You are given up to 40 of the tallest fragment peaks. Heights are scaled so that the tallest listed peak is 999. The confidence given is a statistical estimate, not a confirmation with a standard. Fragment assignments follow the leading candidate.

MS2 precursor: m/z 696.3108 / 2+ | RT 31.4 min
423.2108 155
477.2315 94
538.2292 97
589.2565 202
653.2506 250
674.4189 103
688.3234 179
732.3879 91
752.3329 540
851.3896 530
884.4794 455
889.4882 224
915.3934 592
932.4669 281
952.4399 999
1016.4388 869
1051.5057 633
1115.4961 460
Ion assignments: 538.2292 = y4 | 653.2506 = y5 +D | 752.3329 = y6 +V | 915.3934 = y7 +Y | 1016.4388 = y8 +T | 1115.4961 = y9 +V | 477.2315 = b4 | 589.2565 = y5-CH4SO | 688.3234 = y6-CH4SO | 851.3896 = y7-CH4SO | 952.4399 = y8-CH4SO | 1051.5057 = y9-CH4SO
Candidate sequences:
  FEVTYVDDTM[+15.9949]R [very strong, 99%]
Modifications: oxidation on M10; Formula: C60H90N14O22S; Calculated mass: 1390.6075 Da; Cleavage: one end was not made by the enzyme; Residues whose order the peaks leave open: F1-E2, D8-R11

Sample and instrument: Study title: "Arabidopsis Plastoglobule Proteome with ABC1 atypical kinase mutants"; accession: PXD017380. The sample was taken from Arabidopsis thaliana. The protease here was trypsin. Mass spectrometer used: Q Exactive.